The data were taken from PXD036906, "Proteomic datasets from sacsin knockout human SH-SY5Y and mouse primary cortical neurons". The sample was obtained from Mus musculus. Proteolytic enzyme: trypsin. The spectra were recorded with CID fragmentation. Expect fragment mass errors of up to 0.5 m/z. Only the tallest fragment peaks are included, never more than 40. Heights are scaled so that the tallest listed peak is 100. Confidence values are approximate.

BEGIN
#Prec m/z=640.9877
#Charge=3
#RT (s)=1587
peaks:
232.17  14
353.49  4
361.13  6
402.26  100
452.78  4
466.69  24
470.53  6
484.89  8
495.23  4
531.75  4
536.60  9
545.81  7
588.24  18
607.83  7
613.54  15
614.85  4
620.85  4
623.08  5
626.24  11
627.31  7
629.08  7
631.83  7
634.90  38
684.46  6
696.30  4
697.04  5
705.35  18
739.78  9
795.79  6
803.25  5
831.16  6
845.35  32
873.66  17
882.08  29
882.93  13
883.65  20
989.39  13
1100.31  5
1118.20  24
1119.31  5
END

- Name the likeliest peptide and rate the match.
  (tmt)-K(tmt)TDEGTYRC(triox)EGR [90%]

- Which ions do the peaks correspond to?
  m/z 232.17: y2
m/z 361.13: y3
m/z 831.16: y6
m/z 1118.20: y9
m/z 803.25: b3
m/z 402.26: b3^2
m/z 545.81: b6^2
m/z 705.35: b8^2
m/z 845.35: b10^2
m/z 873.66: b11^2
m/z 1100.31: y9-18
m/z 536.60: b6-18^2
m/z 696.30: b8-18^2
m/z 466.69: y7^2 or b4^2
m/z 989.39: b5 or y8
m/z 634.90: prec-18^3
m/z 1119.31: y9 iso1

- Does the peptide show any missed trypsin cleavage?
  2 found, after K1 and R8.